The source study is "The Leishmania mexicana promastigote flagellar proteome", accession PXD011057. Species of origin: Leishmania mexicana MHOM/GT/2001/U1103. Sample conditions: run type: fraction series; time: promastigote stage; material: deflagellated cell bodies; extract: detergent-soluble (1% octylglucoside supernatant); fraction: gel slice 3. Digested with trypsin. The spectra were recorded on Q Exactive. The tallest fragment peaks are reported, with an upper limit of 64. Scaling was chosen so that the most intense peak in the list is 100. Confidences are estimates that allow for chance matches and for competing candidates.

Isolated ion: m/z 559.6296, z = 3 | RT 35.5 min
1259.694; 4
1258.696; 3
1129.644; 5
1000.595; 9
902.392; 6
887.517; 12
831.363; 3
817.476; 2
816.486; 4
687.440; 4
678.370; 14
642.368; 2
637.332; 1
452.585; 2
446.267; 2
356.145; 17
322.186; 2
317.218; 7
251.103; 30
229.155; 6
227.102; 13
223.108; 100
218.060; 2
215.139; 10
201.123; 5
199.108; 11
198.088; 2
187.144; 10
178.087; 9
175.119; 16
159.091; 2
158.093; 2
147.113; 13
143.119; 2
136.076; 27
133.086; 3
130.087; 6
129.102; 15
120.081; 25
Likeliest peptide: SYAPEELAEKIEGIK
Certainty: 99%
Theoretical neutral mass: 1675.8669 Da; Precursor error: +0.1 ppm; Explained intensity: 74%; Cleavages seen: 11 of 14; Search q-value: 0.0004; Measured neutral mass: 1675.867 Da
Explained peaks: 147.11 is y1, 317.22 is y3, 446.27 is y4, 687.44 is y6, 816.49 is y7, 887.52 is y8, 1000.60 is y9, 1129.64 is y10, 1258.70 is y11, 678.37 is y12^2, 452.59 is y12^3, 251.10 is b2, 129.10 is y1-H2O, 130.09 is y1-NH3, 223.11 is a2, 199.11 is int(PE-CO), 227.10 is int(PE), 356.15 is int(PEE), 136.08 is Y immonium, 1259.69 is y11+i